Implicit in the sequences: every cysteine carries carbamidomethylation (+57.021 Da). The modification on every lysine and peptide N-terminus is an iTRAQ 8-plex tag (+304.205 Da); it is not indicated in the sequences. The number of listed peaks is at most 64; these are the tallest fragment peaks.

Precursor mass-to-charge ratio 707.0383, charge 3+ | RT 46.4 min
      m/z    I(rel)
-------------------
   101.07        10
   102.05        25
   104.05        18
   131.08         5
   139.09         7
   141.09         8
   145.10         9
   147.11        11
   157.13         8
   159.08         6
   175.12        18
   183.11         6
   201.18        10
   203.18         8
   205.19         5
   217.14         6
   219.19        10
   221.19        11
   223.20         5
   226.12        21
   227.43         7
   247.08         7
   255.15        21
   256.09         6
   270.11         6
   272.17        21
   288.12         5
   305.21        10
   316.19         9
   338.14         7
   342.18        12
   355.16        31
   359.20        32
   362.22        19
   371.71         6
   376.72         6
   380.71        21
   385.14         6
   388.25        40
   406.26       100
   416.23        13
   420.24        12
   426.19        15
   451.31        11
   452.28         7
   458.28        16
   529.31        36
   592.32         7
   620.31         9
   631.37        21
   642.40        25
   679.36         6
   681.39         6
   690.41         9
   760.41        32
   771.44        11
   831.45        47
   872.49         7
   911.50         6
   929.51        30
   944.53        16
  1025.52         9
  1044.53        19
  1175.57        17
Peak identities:
101.07  immonium Q
102.05  immonium E
104.05  immonium M
131.08  internal-GT-CO
159.08  internal-GT
175.12  y1
226.12  internal-PQ
247.08  internal-MD
255.15  y2-NH3
270.11  internal-GTE-H2O
272.17  y2
288.12  internal-GTE
342.18  y3-NH3
355.16  internal-PQE
359.20  y3
406.26  b1
458.28  y4
529.31  y5
631.37  b3
642.40  y6
760.41  b4
771.44  y7
831.45  b5
872.49  y8
911.50  y9-H2O
929.51  y9
944.53  b6
1044.53  y10
1175.57  y11
Suggested sequence: TPQEAIMDGTEIAVSPR
Estimated probability: 99%
PTMs: only the fixed ones
Molecular formula: C83[13C]7H151N24[15N]O31S
Intensity explained: 64%
Cleavages seen: 15 of 16
Stretches of unproven order: P2-Q3

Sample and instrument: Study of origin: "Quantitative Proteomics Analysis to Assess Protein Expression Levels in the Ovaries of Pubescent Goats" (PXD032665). The sample was obtained from Capra hircus. The sample: strain: Anhui white goat; material: ovary; itraq mix: prepubertal and pubertal ovaries. Proteins were digested with trypsin. Instrument | Q Exactive HF.